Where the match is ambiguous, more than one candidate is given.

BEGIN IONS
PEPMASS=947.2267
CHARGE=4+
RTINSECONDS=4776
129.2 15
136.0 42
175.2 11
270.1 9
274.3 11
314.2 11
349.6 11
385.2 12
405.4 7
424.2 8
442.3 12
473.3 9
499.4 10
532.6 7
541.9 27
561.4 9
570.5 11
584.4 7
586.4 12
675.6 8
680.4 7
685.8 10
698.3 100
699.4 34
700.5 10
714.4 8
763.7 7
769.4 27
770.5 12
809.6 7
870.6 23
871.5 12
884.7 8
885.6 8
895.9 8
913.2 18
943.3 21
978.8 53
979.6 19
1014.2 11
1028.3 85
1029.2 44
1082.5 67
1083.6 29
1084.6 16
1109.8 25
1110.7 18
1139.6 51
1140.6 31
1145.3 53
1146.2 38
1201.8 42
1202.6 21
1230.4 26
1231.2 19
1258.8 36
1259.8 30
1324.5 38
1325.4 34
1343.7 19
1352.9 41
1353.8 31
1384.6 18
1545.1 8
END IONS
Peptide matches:
#1 RATLPQAAMGVATVERDGMVYALGGMGPDTAPQAQVR (99%)
Formula: C160H265N49O51S3; Theoretical neutral mass: 3784.8811 Da; Error: -0.9 ppm; Bonds covered: 20 of 36; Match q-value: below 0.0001; Protein: Kelch domain-containing protein 8B (KLHDC8B, Q8IXV7); Protein positions: 110-146; Species: Homo sapiens
Peak annotations: 129.2 = a1, 136.0 = Y immonium, 175.2 = y1, 270.1 = b5^2, 274.3 = y2, 385.2 = y3-NH3 or y7^2, 405.4 = b8^2, 424.2 = b4-H2O, 442.3 = b4, 473.3 = y4, 499.4 = b10^2, 541.9 = y10^2, 570.5 = y11^2, 680.4 = y6-H2O, 685.8 = b20^3, 698.3 = y6, 699.4 = y6 isotope, 769.4 = y7, 770.5 = y7 isotope, 809.6 = b8, 870.6 = y8, 871.5 = y8 isotope, 884.7 = b17^2, 913.2 = b18^2, 978.8 = b19^2, 1028.3 = b20^2, 1082.5 = y10, 1083.6 = y10 isotope, 1139.6 = y11, 1140.6 = y11 isotope, 1145.3 = b22^2, 1201.8 = b23^2, 1230.4 = b24^2, 1258.8 = b25^2, 1324.5 = b26^2, 1343.7 = b27-H2O^2, 1352.9 = b27^2, 1384.6 = y14, 1545.1 = b31^2

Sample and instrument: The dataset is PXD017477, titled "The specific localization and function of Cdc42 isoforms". The biological source of the sample is Homo sapiens. Experimental condition: strain: HEK; material: cell lysate; extract: GFP-Trap immunoprecipitation, on-bead trypsin/LysC digest; time: 2 days after transfection. Digestion protease: trypsin. Instrument = Orbitrap Fusion; fragmentation = HCD. Fragments were measured at unit resolution, so match them within 0.5 m/z.